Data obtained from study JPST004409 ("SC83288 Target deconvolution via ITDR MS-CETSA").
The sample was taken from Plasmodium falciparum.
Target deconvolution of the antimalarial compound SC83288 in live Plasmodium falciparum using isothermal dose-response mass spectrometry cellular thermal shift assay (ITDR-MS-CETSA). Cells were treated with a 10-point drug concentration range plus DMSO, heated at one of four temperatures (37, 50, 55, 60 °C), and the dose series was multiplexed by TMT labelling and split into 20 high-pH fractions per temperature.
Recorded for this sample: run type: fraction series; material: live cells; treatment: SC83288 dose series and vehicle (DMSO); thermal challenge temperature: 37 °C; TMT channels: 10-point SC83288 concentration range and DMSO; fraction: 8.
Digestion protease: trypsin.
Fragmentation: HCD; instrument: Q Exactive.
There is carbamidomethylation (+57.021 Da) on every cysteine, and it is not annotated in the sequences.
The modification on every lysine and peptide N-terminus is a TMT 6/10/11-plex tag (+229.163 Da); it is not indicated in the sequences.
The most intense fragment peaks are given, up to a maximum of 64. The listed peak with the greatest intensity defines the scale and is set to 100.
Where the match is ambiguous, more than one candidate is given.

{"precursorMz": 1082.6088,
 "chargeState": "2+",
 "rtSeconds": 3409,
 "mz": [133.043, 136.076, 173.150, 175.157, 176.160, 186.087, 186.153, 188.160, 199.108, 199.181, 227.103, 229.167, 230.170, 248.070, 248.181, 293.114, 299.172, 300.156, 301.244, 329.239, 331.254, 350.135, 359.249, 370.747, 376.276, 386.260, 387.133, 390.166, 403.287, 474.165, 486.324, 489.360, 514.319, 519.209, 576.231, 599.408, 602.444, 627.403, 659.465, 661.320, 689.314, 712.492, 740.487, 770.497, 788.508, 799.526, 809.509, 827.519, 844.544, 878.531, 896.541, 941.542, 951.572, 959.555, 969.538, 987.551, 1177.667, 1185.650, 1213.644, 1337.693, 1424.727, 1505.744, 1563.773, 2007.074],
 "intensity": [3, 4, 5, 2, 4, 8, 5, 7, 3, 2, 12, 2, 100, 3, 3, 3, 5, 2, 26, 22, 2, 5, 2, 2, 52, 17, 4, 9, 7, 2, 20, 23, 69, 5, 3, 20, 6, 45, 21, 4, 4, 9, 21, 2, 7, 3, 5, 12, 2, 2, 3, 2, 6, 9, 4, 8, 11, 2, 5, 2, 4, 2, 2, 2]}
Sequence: VGQLISCPEYEGLIK, 99%
Chemical formula: C92[13C]8H164N20[15N]2O28S; Monoisotopic mass: 2163.2015 Da; Precursor mass error: +0.7 ppm; Bonds covered: 13 of 14; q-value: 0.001; Source protein: Glideosome-associated connector (PF3D7_1361800, A0A5K1K8J3); Protein positions: 1029-1043; Protein's organism: Plasmodium falciparum; Measured neutral mass: 2163.203 Da
Peak identities:
C(cam) immonium: 133.043
Y immonium: 136.076
internal-GQ: 186.087
internal-PE-CO: 199.108
internal-PE: 227.103
cleaved tag: 230.170
internal-SC: 248.070
internal-EY: 293.114
internal-GQL: 299.172
internal-EGL: 300.156
a1: 301.244
b1: 329.239
internal-YEG: 350.135
y1-NH3: 359.249
y1: 376.276
b2: 386.260
internal-CPE: 387.133
internal-PEY: 390.166
internal-SCPE: 474.165
a3: 486.324
y2: 489.360
b3: 514.319
internal-PEYE: 519.209
internal-PEYEG: 576.231
a4: 599.408
y3: 602.444
b4: 627.403
y4: 659.465
internal-PEYEGL: 689.314
a5: 712.492
b5: 740.487
y5-H2O: 770.497
y5: 788.508
a6: 799.526
b6-H2O: 809.509
b6: 827.519
y6: 951.572
a7: 959.555
b7-H2O: 969.538
b7: 987.551
y8: 1177.667
a9: 1185.650
b9: 1213.644
y9: 1337.693
y10: 1424.727
b11: 1505.744